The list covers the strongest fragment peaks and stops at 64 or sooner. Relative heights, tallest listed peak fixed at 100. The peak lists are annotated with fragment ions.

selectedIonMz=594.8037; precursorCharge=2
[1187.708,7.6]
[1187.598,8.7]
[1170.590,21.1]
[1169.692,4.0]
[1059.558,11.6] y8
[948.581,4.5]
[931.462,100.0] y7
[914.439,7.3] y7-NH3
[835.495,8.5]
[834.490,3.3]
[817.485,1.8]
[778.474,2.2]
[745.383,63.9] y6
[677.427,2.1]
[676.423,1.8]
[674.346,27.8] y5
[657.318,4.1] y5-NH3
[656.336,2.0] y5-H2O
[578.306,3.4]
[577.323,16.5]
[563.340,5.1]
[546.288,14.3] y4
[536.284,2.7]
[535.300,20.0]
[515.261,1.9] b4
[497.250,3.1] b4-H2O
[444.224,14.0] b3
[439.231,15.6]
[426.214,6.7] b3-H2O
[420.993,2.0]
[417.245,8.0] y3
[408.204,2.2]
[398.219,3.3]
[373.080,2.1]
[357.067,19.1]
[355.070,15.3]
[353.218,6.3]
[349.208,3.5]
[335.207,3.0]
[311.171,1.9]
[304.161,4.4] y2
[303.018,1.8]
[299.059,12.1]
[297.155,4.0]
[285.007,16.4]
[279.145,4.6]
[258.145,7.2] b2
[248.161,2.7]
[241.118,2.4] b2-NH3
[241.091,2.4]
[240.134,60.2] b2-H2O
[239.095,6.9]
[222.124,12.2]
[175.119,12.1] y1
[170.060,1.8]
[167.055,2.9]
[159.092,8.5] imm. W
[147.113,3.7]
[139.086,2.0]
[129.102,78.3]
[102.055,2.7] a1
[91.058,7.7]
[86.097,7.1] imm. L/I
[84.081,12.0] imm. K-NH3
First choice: EKWAQELER
Chance of being right: 99%
Alternatives: none close
Mass error: -0.5 ppm
Share of listed intensity explained: 52%
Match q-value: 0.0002
Source protein: Uncharacterized protein (NVIE_004540, A0A060HGB8)
Protein's organism: Nitrososphaera viennensis
Order taken from the database: none

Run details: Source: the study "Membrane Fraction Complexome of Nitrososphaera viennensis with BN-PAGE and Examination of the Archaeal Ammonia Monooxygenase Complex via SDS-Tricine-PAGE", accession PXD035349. The sample originates from Nitrososphaera viennensis EN76. Digest: trypsin. Instrument of acquisition: Q Exactive HF. Fragment peaks have been charge-reduced to 1+ wherever their charge could be determined.